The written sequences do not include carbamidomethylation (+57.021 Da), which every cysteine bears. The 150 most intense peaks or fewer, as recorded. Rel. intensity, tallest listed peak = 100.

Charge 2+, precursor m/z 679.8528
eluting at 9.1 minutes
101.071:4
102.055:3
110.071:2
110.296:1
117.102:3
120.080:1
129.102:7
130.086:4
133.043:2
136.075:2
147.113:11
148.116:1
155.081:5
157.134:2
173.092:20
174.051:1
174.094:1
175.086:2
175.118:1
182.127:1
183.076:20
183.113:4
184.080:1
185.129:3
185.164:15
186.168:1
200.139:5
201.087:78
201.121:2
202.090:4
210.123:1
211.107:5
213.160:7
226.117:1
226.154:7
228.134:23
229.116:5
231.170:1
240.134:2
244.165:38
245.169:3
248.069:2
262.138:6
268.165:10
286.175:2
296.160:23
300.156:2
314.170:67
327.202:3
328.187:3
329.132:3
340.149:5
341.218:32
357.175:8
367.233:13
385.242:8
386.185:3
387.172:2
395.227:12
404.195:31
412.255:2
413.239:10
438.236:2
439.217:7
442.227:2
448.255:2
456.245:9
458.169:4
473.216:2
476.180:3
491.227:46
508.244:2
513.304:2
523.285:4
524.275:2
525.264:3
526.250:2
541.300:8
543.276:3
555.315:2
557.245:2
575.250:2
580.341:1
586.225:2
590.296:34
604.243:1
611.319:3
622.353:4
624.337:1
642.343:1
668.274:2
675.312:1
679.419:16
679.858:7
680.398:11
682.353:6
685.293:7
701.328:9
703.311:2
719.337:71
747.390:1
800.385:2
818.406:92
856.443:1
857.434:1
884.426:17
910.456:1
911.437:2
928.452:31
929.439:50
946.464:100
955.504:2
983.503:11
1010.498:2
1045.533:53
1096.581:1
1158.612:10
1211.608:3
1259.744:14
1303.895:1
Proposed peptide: EALVQVEVSCPK, very strong, 99%
PTMs: only the fixed ones
Backbone bonds with an ion: 10 of 11
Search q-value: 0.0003
Measured neutral mass: 1357.691 Da
Marked peaks:
y1 147.113
y2 244.165
y3 404.195
y4 491.227
y5 590.296
y6 719.337
y7 818.406
y8 946.464
y9 1045.533
y10 1158.612
b2 201.087
b3 314.170
b4 413.239
b5 541.300
b9 955.504
y1-H2O 129.102
y1-NH3 130.086
y2-H2O 226.154
y3-H2O 386.185
y3-NH3 387.172
y4-H2O 473.216
y6-H2O 701.328
y8-H2O 928.452
y8-NH3 929.439
b2-H2O 183.076
b3-H2O 296.160
b4-H2O 395.227
b5-H2O 523.285
b5-NH3 524.275
b6-H2O 622.353
a1 102.055
a2 173.092
a3 286.175
a4 385.242
a5 513.304
AL-CO internal 157.134
AL internal 185.129
LV-CO internal 185.164
VQ-CO internal 200.139
VE-CO internal 201.121
VE-H2O internal 211.107
LV internal 213.160
VQ internal 228.134
VE internal 229.116
SC internal 248.069
VQV internal 327.202
VEV internal 328.187
LVQ internal 341.218
QVE internal 357.175
ALVQ internal 412.255
VQVE internal 456.245
EVSC internal 476.180
immonium Q 101.071
immonium C(cam) 133.043
y1 iso1 148.116
a2 iso1 174.094
b2-H2O iso1 184.080
LV-CO internal iso1 186.168
b2 iso1 202.090
y2 iso1 245.169

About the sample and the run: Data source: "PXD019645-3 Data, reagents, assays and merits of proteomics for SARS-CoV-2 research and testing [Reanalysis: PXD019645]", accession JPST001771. Sample conditions: material: cells. The peptides come from proteins digested with trypsin. Instrument of acquisition: Orbitrap Fusion Lumos.